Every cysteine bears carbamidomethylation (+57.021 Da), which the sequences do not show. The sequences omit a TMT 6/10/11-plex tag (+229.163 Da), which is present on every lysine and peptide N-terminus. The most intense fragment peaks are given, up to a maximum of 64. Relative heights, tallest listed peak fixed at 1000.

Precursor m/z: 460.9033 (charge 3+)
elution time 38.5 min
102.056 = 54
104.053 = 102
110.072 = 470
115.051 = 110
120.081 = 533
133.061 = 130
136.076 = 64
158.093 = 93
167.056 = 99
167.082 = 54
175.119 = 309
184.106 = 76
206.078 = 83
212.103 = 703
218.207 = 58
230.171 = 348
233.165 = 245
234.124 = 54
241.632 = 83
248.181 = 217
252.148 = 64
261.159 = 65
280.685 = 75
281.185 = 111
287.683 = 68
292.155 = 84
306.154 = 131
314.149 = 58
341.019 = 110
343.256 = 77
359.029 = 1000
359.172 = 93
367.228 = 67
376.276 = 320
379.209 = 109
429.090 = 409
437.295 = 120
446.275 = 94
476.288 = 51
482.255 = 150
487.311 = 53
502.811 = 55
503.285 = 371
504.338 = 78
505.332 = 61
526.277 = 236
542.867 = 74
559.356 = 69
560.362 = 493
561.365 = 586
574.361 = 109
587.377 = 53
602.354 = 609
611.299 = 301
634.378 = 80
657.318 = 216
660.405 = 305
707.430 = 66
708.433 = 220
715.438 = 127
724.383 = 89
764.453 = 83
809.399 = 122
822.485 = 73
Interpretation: HDEIMFGFR
Estimated probability: 0.99
Calculated mass: 1379.6859 Da
Bond coverage: 7 of 8
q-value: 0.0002
Source protein: Exostosin-like 3 (Extl3, F7F308)
Residues: 751-759
Organism: Rattus norvegicus
Order taken from the database: G7-F8
Peak assignments:
175.119	y1
379.209	y3
526.277	y4
657.318	y5
367.228	b1
482.255	b2
241.632	b2++
611.299	b3
306.154	b3++
724.383	b4
158.093	y1-NH3
102.056	imm(E)
104.053	imm(M)
110.072	imm(H)
120.081	imm(F)
230.171	whole tag

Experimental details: This sample is of Rattus norvegicus origin. Conditions of this sample: material: adenohypophysis; multiplexed conditions: negative control and GnRH (gonadorelin) treated. The proteins were cleaved with trypsin. Mass spectrometer: Q Exactive HF. Fragmentation method: HCD.